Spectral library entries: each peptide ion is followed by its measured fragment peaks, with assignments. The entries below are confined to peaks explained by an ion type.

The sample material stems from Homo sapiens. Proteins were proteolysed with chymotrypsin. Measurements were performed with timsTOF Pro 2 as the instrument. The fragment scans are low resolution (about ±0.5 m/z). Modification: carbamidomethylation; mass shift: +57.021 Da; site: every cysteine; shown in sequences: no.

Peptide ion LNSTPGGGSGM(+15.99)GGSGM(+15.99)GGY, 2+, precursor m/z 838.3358
296.2 92 = y3
297.2 136 = b3-H2O
315.2 326 = b3
388.2 130 = a4
398.2 999 = b4-H2O
416.2 920 = b4
417.2 156 = b4 isotope
443.2 131 = y4
500.2 230 = y5
552.3 83 = b6-H2O
570.3 137 = b6
587.2 271 = y6
588.2 115 = y6 isotope
626.2 123 = y7-H2O
627.3 172 = b7
644.3 147 = y7
683.3 81 = y8-H2O
684.3 220 = b8
701.3 684 = y8
702.3 89 = y8 isotope
771.4 387 = b9
829.3 417 = precursor-H2O^2
848.3 91 = y9
905.3 171 = y10
975.4 125 = b11
992.3 100 = y11
1032.4 92 = b12
1049.4 158 = y12
1260.4 513 = y15
1261.4 293 = y15 isotope
Match confidence: 0.99

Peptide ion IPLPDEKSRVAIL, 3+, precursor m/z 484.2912
393.9 60 = y7^2
446.6 171 = y12^3
458.3 90 = y8^2
518.8 38 = b9^2
536.3 108 = b5
555.3 128 = y10-H2O^2
564.3 999 = y10^2
603.9 167 = b11^2
620.9 205 = y11^2
658.4 193 = y6
659.4 65 = y6 isotope
660.4 84 = b12^2 or y12-H2O^2
669.4 594 = y12^2
Match confidence: 0.99

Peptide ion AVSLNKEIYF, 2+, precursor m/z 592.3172
329.2 725 = y2
485.3 321 = b5
613.4 185 = b6
699.4 224 = y5
724.4 181 = b7-H2O
742.4 999 = b7
743.4 398 = b7 isotope
813.4 579 = y6
838.5 154 = b8-NH3
855.5 963 = b8
926.5 136 = y7
1013.5 665 = y8
1014.5 376 = y8 isotope
Match confidence: 0.99

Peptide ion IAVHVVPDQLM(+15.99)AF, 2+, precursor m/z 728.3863
384.2 275 = y3
421.3 70 = b4
480.3 237 = b9^2 or y4-NH3
497.3 82 = y4
520.3 188 = b5
536.8 349 = b10^2
591.4 76 = a6
610.4 253 = b11^2
619.4 999 = b6
620.4 376 = b6 isotope
672.3 146 = y12^2
831.5 181 = b8
832.5 40 = b8 isotope
837.4 112 = y7
959.5 417 = b9
960.5 165 = b9 isotope
1072.6 185 = b10
1073.6 141 = b10 isotope
Match confidence: 0.99

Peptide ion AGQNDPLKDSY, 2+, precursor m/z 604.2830
269.1 107 = y2
354.2 98 = b4-NH3
371.2 125 = b4
384.2 64 = y3
469.2 128 = b5-NH3
470.3 136 = b9^2
486.2 343 = b5
487.2 43 = b5 isotope
512.3 426 = y4
531.3 125 = y9-H2O^2
568.8 73 = y10^2
583.3 46 = b6
595.3 210 = precursor-H2O^2
625.3 122 = y5
679.3 78 = b7-NH3
696.3 51 = b7
704.4 189 = y6-H2O
722.4 999 = y6
723.4 405 = y6 isotope
824.4 108 = b8
825.4 55 = b8 isotope
837.4 258 = y7
838.4 99 = y7 isotope
922.4 65 = b9-NH3
939.4 248 = b9
940.5 89 = b9 isotope
951.4 337 = y8
952.4 134 = y8 isotope
1008.5 63 = b10-H2O
1009.5 83 = b10-NH3
1026.5 161 = b10
1027.5 64 = b10 isotope
1136.5 43 = y10
Match confidence: 0.99

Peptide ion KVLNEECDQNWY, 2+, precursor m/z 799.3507
368.2 867 = y2
482.2 313 = y3
584.4 651 = b5
593.3 307 = y4-NH3
713.4 999 = b6
790.4 278 = precursor-H2O^2
988.4 380 = b8
1213.5 275 = b10-NH3
1230.5 724 = b10
Match confidence: 0.99